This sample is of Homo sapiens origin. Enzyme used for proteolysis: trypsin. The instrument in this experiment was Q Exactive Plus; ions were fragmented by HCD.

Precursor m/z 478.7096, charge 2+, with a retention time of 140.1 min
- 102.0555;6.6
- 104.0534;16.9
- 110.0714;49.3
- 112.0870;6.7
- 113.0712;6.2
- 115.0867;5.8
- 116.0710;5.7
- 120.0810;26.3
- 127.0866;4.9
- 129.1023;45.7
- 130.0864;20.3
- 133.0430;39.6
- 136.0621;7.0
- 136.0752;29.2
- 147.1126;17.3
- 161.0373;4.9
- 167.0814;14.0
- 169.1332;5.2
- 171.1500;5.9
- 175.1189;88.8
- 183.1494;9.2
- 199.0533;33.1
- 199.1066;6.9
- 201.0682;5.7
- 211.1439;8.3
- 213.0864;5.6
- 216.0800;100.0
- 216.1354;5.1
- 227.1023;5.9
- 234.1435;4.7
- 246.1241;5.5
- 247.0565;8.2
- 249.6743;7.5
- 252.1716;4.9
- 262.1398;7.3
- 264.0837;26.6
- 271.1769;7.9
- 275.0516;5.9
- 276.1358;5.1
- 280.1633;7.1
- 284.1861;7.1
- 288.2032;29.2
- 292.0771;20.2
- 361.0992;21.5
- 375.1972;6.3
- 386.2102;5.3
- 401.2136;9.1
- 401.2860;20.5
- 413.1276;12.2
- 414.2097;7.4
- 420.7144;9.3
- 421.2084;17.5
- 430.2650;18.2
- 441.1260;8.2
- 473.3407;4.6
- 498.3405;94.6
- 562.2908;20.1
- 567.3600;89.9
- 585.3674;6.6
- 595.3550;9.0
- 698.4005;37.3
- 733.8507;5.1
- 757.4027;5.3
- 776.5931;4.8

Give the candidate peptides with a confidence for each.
{"C[+57.0215]MS[+79.9663]PLLR": "99%"}

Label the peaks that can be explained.
104.05,M immonium
112.09,R-17 immonium
133.04,a1
175.12,y1
183.15,internal PL-28
211.14,internal PL
249.67,y4^2
264.08,a2
271.18,y2-17
284.19,y5-98^2
288.20,y2
292.08,b2
361.10,b3-98
401.29,y3
498.34,y4
567.36,y5-98
698.40,y6-98

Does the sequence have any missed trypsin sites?
Missed sites: 0.